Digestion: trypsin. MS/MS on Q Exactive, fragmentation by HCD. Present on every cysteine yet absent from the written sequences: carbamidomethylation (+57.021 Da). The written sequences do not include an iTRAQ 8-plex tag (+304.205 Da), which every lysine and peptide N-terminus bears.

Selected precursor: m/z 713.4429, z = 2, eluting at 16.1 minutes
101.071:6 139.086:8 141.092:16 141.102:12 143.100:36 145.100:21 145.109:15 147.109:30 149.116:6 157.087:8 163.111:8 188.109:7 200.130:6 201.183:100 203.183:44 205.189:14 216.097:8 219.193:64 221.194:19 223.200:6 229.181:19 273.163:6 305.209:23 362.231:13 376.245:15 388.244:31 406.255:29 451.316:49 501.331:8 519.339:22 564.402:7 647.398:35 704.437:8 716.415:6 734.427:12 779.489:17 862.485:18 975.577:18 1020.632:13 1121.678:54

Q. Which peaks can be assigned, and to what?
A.
- 451.316: y1
- 564.402: y2
- 779.489: y4
- 1020.632: y6
- 406.255: b1
- 519.339: b2
- 647.398: b3
- 734.427: b4
- 862.485: b5
- 975.577: b6
- 501.331: b2-H2O
- 716.415: b4-H2O
- 704.437: p-H2O^2
- 101.071: imm Q
- 305.209: whole tag

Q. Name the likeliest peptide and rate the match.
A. TLQSQLK (0.99)

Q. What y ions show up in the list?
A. y1, y2, y4 and y6.